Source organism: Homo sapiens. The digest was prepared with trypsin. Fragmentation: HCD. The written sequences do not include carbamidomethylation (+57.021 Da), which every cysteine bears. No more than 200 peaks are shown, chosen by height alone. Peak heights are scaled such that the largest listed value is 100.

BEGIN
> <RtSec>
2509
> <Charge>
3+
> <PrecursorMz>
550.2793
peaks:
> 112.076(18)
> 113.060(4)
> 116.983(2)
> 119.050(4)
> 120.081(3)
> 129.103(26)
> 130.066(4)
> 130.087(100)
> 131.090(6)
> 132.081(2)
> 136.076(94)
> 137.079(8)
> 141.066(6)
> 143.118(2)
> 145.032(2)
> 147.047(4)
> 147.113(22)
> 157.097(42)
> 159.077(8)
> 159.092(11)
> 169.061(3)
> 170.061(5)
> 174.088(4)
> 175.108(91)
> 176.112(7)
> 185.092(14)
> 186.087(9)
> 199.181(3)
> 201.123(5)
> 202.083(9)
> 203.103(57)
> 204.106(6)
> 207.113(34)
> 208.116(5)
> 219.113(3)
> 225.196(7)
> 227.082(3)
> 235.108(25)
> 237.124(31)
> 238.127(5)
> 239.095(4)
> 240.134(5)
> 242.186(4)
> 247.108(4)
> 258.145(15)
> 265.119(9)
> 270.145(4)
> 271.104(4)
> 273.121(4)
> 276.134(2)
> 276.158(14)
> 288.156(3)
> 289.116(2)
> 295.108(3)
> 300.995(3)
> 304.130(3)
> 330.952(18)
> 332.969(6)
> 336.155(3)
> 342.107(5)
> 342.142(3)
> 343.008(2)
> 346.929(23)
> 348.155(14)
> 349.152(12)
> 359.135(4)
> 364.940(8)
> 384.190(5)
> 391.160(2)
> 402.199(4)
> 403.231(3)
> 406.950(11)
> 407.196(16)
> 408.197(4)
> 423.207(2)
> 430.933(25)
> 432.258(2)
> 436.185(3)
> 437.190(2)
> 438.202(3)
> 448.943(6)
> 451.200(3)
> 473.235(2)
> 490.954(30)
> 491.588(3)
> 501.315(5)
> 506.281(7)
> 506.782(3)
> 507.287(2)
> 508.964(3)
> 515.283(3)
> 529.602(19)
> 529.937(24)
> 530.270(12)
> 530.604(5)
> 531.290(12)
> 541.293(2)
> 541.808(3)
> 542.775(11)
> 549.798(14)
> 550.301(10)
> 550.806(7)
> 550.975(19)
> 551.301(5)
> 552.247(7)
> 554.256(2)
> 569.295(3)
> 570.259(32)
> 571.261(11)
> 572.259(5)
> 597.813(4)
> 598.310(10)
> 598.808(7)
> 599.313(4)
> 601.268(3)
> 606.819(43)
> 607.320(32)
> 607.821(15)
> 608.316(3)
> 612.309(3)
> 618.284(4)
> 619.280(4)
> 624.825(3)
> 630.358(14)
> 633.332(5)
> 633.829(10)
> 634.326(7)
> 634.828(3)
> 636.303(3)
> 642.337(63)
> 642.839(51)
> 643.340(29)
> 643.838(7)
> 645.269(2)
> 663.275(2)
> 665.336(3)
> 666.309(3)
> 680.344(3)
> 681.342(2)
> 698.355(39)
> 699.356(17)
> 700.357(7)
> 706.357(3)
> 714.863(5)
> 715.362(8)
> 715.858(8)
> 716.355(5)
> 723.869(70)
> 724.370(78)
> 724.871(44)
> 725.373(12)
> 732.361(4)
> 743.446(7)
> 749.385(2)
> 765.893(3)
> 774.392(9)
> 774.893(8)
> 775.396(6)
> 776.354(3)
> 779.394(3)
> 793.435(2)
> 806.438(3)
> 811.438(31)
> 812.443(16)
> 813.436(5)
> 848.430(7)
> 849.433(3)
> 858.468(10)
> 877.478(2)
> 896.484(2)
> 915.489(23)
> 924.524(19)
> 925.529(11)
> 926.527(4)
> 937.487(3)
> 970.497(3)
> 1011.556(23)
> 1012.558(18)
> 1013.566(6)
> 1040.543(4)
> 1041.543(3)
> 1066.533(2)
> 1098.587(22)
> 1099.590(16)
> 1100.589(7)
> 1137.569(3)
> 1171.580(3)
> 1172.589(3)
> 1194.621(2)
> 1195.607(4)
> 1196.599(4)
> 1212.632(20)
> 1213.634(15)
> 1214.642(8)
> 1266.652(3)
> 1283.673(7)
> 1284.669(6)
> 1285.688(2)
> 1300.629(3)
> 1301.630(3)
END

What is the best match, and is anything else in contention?
1. TTYANSSLIKYMEK, probability 0.99

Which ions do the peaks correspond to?
y1-NH3 (130.087); Y immonium (136.076); a2 (175.108); y12²⁺+i (724.370); y12²⁺ (723.869); y11²⁺ (642.337); b2 (203.103); y11²⁺+i (642.839); y12²⁺+2i (724.871); y10²⁺ (606.819); y5 (698.355); int YA-CO (207.113); y4 (570.259); y10²⁺+i (607.320); y6 (811.438); int TY-CO (237.124); y11²⁺+2i (643.340); y1-H2O (129.103); int YA (235.108); y8 (1011.556); y9 (1098.587); y1 (147.113); y10 (1212.632); y7 (924.524); y8+i (1012.558); y5+i (699.356); y6+i (812.443); y9+i (1099.590); y3 (407.196); y2-H2O (258.145); y10+i (1213.634); y10²⁺+2i (607.821); y2 (276.158); b2-H2O (185.092); b3-H2O (348.155); b10-H2O²⁺ (531.290); int YAN (349.152); y12²⁺+3i (725.373); y4+i (571.261); y7+i (925.529); y10-NH3²⁺ (598.310); y11-NH3²⁺ (633.829); int TY (265.119); int NS (202.083); y13²⁺ (774.392); int AN (186.087); y12-NH3²⁺+i (715.858); y13²⁺+i (774.893); y10+2i (1214.642); y12-NH3²⁺ (715.362); Y immonium+i (137.079); y11²⁺+3i (643.838); y10-NH3²⁺+i (598.808); y11-NH3²⁺+i (634.326); a2+i (176.112); y11 (1283.673); y4-H2O (552.247); y5+2i (700.357); y9+2i (1100.589); y8²⁺ (506.281); y13²⁺+2i (775.396); y1-NH3+i (131.090); y8+2i (1013.566); y11+i (1284.669); b2+i (204.106); y11-H2O²⁺ (633.332); y12-H2O²⁺ (714.863); int TY-CO+i (238.127); int YA-CO+i (208.116); int SL (201.123); y12-NH3²⁺+2i (716.355); y7+2i (926.527); int TY-H2O (247.108); y3+i (408.197); int NS-CO (174.088); int SSL-H2O (270.145); y10-NH3 (1195.607); y10-H2O²⁺ (597.813); y2-NH3²⁺ (130.066); int NSS-H2O (271.104); int NSSL (402.199); int ANS (273.121); int IK (242.186); y10-NH3²⁺+2i (599.313); y5-H2O (680.344); y8²⁺+i (506.782); int YANS (436.185); y11-NH3²⁺+2i (634.828); int TYA (336.155); y11-NH3 (1266.652); int SSL (288.156); y5-H2O+i (681.342); int NSS (289.116); int KYM (423.207); y6-H2O (793.435); y10-H2O (1194.621); y8²⁺+2i (507.287)

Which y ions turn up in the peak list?
y1, y2, y3, y4, y5, y6, y7, y8, y9, y10, y11, y12 and y13.

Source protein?
Cyclin-dependent kinase 19 (CDK19, Q9BWU1), residues 286 to 299.

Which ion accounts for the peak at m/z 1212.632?
The peak at m/z 1212.632 is y10: the last 10 residues (NSSLIKYMEK), charge 1+.